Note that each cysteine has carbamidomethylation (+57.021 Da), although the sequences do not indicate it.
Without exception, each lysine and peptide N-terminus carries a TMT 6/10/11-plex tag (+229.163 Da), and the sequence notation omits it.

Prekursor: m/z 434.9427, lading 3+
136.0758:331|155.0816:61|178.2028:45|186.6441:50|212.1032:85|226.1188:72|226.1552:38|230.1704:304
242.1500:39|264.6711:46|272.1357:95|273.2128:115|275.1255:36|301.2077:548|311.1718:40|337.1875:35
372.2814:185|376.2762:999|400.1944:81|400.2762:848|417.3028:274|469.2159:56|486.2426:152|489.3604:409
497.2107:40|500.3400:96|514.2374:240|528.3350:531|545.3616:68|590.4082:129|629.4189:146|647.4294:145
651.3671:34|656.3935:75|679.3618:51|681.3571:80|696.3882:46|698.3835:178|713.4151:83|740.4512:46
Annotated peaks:
376.2762  y1+
489.3604  y2+
590.4082  y3+
647.4294  y4+
301.2077  b1+
400.2762  b2+
528.3350  b3+
656.3935  b4+
713.4151  b5+
629.4189  y4-H2O+
696.3882  b5-NH3+
273.2128  a1+
372.2814  a2+
500.3400  a3+
230.1704  whole tag
Putative peptide: AVQQGTIK (prob. 0.99)
PTMs: only the fixed ones; Precursor error: -0.8 ppm; Bond coverage: 7 of 7; Species: Mus musculus; Measured neutral mass: 1301.806 Da; Residues whose order the peaks leave open: none

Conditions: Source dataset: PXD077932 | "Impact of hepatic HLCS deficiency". The sample was prepared from Mus musculus. Recorded for this sample: run type: fraction series; material: liver; genotype: Hlcs floxed; time: 24 h fasted; tmt mix: eGFP-injected control and iCre-injected Hlcs liver knockout; fraction: 4. The protease used was trypsin. MS/MS on Orbitrap Fusion Lumos, fragmentation by HCD.